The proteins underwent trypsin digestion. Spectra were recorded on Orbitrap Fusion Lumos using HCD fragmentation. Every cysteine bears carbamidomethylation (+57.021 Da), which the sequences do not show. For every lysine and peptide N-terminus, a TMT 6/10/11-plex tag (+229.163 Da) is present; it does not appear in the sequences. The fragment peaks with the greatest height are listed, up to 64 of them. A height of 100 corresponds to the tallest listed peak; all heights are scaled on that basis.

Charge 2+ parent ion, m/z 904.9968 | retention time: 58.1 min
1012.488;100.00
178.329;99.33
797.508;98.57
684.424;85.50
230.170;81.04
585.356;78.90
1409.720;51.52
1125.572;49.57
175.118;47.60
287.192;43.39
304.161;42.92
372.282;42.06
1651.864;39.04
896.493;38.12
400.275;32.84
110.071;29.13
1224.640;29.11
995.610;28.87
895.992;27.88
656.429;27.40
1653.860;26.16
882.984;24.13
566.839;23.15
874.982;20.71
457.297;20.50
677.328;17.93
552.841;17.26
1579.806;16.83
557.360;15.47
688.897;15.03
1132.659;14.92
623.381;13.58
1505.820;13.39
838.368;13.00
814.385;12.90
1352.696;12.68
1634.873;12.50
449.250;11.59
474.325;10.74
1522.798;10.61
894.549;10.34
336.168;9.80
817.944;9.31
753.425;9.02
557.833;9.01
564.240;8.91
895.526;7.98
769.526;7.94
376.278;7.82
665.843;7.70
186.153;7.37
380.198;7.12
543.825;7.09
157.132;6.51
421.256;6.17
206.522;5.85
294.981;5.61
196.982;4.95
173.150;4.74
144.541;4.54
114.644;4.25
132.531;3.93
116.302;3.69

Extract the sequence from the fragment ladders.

Precursor at m/z 904.9968 and 2+, hence neutral mass 1807.979 Da.

Beginning at water plus a proton (19.018), read the y ions from the C-terminus:
y1 175.118: +156.100 = R
y2 304.161: +129.043 = E
y4 564.240: +260.079 = a mass that would fit E + M
y5 677.328: +113.088 = L/I
y6 814.385: +137.057 = H
y8 1012.488: +198.103 = a mass that would fit P + T
y9 1125.572: +113.084 = L/I
y10 1224.640: +99.068 = V
y11 1352.696: +128.056 = Q
y12 1409.720: +57.024 = G
y13 1522.798: +113.078 = L/I
Gap between the last y ion and the whole peptide (MH+): 286.19 = G with the terminal +229.16

b ions read from the N-terminal end; the starting point is a proton (1.007):
b1 287.192: +286.185 = G with the terminal +229.16
b2 400.275: +113.083 = L/I
b3 457.297: +57.022 = G
b4 585.356: +128.059 = Q
b5 684.424: +99.068 = V
b6 797.508: +113.084 = L/I
b7 894.549: +97.041 = P
b8 995.610: +101.061 = T
b9 1132.659: +137.049 = H
b? 1505.820: +373.161 = residues not identified by this step
b? 1634.873: +129.053 = E
Spacing between the final b ion and MH+ minus water: 156.10 = R

Partial sequence: GLGQVLPTHL(260.079 Da)ER. Each L may be isoleucine.

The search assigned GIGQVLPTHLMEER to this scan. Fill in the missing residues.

260.079: ME, 260.083 by calculation
The whole peptide comes to 1807.982 Da, against 1807.979 measured.

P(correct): 99%
Assigned peaks:
- 175.118: y1
- 304.161: y2
- 564.240: y4
- 677.328: y5
- 814.385: y6
- 1012.488: y8
- 1125.572: y9
- 1224.640: y10
- 1352.696: y11
- 1409.720: y12
- 1522.798: y13
- 287.192: b1
- 400.275: b2
- 457.297: b3
- 585.356: b4
- 684.424: b5
- 797.508: b6
- 894.549: b7
- 995.610: b8
- 1132.659: b9
- 566.839: b9++
- 623.381: b10++
- 688.897: b11++
- 1505.820: b12
- 753.425: b12++
- 1634.873: b13
- 817.944: b13++
- 557.833: b9-H2O++
- 372.282: a2
- 557.360: a4
- 656.429: a5
- 895.992: p-H2O++
- 896.493: p-NH3++
- 336.168: int. PTH
- 449.250: int. LPTH
- 110.071: H immonium
- 230.170: whole tag